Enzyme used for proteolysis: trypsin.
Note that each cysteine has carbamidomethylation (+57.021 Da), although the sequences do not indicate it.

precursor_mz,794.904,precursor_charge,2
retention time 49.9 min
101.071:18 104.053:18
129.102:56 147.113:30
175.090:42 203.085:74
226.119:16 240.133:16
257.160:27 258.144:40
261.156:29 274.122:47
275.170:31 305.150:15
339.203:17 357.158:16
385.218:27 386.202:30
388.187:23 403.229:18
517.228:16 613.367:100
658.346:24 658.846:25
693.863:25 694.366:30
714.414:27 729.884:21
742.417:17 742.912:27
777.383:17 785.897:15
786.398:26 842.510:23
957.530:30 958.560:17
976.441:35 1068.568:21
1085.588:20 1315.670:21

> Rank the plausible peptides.
MAATEQDKTPLQQK (0.99)

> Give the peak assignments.
101.071 → immonium Q
104.053 → immonium M
129.102 → y1-H2O
147.113 → y1
175.090 → a2
203.085 → b2
257.160 → y2-H2O
258.144 → y2-NH3
274.122 → b3
275.170 → y2
339.203 → int(PLQ)
357.158 → b4-H2O
385.218 → y3-H2O
386.202 → y3-NH3
403.229 → y3
613.367 → y5
658.346 → y11 2+
658.846 → y11 2+ iso1
693.863 → y12 2+
694.366 → y12 2+ iso1
714.414 → y6
785.897 → precursor-H2O 2+
786.398 → precursor-NH3 2+
842.510 → y7
957.530 → y8
976.441 → b9
1068.568 → y9-NH3
1085.588 → y9
1315.670 → y11

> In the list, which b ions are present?
b2, b3 and b9.

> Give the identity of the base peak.
m/z 613.367 is identified as y5, representing the last 5 residues (PLQQK), charge 1+.

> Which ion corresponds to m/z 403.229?
m/z 403.229 = y3; the last 3 residues (QQK), charge 1+.